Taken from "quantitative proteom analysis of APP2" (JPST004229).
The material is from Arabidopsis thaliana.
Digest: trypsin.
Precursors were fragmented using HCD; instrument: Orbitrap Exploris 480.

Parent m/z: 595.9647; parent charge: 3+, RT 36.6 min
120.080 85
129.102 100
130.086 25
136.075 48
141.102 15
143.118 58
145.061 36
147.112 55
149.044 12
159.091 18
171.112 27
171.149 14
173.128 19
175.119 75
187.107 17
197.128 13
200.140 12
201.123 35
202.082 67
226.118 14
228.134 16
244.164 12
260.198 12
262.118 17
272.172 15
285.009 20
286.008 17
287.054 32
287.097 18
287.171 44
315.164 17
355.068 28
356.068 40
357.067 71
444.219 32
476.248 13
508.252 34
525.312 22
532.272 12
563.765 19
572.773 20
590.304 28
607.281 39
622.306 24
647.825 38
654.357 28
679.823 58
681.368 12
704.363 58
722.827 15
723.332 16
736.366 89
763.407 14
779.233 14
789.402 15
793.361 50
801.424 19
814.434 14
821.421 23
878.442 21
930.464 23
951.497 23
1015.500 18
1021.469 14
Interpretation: SGGLLDVEHDM[Oxidation]EALKR
Estimated confidence: 0.99
Calculated mass: 1784.8727 Da
Mass error: -0.2 ppm
Share of listed intensity explained: 39%
Backbone bonds with an ion: 10 of 15
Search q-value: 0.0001
Species: Arabidopsis thaliana
Order not shown by the fragments: S1-G2, M11-K15
Fragment ions:
120.080 85 unknown
129.102 100 unknown
130.086 25 unknown
136.075 48 unknown
141.102 15 unknown
143.118 58 unknown
145.061 36 b2
147.112 55 unknown
149.044 12 unknown
159.091 18 unknown
171.112 27 unknown
171.149 14 unknown
173.128 19 unknown
175.119 75 y1
187.107 17 unknown
197.128 13 unknown
200.140 12 y3-NH3++
201.123 35 unknown
202.082 67 b3
226.118 14 unknown
228.134 16 internal-GGL
244.164 12 unknown
260.198 12 unknown
262.118 17 unknown
272.172 15 unknown
285.009 20 unknown
286.008 17 unknown
287.054 32 unknown
287.097 18 unknown
287.171 44 a4
315.164 17 b4
355.068 28 unknown
356.068 40 unknown
357.067 71 unknown
444.219 32 unknown
476.248 13 unknown
508.252 34 y8++
525.312 22 unknown
532.272 12 unknown
563.765 19 y9-H2O++
572.773 20 y9++
590.304 28 y10-CH4SO++
607.281 39 unknown
622.306 24 y10++
647.825 38 y11-CH4SO++
654.357 28 unknown
679.823 58 y11++
681.368 12 unknown
704.363 58 y12-CH4SO++
722.827 15 unknown
723.332 16 unknown
736.366 89 y12++
763.407 14 y6
779.233 14 unknown
789.402 15 unknown
793.361 50 unknown
801.424 19 unknown
814.434 14 unknown
821.421 23 y14++
878.442 21 y7
930.464 23 unknown
951.497 23 y8-CH4SO
1015.500 18 y8
1021.469 14 unknown